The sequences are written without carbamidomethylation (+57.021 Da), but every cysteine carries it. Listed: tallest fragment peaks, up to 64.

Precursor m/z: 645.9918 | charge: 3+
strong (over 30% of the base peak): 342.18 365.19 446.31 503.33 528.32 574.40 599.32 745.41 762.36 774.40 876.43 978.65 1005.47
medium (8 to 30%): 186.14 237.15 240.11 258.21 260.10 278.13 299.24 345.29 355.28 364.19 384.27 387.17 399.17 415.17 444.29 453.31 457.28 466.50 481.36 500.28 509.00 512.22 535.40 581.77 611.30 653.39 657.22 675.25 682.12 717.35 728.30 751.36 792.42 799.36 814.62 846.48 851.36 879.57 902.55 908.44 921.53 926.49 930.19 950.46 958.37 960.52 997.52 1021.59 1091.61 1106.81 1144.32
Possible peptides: {"NARPPFDCGFEAAGTVVK": "99%"}
Chemical formula: C85H130N24O26S
Precursor mass error: +11.7 ppm
Backbone bonds with an ion: 9 of 17
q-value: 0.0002
Precursor neutral mass: 1934.954 Da
Annotated peaks:
y3 345.29
y4 446.31
y5 503.33
y6 574.40
y8 774.40
y9 921.53
y10 978.65
y16(2+) 876.43
b2 186.14
b3 342.18
b8 958.37
b10(2+) 581.77
b12(2+) 682.12
b13(2+) 717.35

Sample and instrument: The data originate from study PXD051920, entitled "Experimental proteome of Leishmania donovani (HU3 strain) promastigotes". Material from Leishmania donovani was analysed. Recorded for this sample: strain: HU3; material: promastigote cells; time: mid-logarithmic growth phase; medium: RPMI with 10% fetal bovine serum and hemin. Digestion enzyme: trypsin. Instrument of acquisition: LTQ Orbitrap Velos. Fragment tolerance: 0.5 m/z.